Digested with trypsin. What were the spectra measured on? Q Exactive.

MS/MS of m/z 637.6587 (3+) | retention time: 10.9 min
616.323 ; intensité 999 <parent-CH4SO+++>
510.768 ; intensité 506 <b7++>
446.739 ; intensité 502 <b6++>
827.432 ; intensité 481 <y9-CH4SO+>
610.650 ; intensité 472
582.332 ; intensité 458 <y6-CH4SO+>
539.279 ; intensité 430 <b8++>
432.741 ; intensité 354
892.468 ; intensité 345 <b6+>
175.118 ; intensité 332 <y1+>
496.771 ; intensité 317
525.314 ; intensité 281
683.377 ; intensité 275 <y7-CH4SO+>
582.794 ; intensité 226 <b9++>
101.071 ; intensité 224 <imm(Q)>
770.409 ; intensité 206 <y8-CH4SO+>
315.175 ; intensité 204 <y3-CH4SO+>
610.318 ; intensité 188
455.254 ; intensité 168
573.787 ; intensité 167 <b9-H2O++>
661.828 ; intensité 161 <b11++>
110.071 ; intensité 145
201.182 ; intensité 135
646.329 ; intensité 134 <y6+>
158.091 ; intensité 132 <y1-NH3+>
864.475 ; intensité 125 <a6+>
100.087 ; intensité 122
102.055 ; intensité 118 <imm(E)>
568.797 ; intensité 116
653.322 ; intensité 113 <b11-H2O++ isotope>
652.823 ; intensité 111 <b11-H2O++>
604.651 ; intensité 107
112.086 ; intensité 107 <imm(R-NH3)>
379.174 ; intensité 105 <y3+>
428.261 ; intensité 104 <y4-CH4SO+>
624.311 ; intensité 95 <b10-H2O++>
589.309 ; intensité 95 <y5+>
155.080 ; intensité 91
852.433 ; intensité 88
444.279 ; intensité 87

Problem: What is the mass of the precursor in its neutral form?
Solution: The m/z less the proton mass (1.00728), all multiplied by 3, is 1909.954 Da.

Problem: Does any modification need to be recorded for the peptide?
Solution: Yes, it bears an iTRAQ 8-plex tag on the N-terminus and oxidation on M15.

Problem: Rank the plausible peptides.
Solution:
1. [+304.2054]-RGSTGEQGSTGPLGM[+15.9949]R, probability 0.99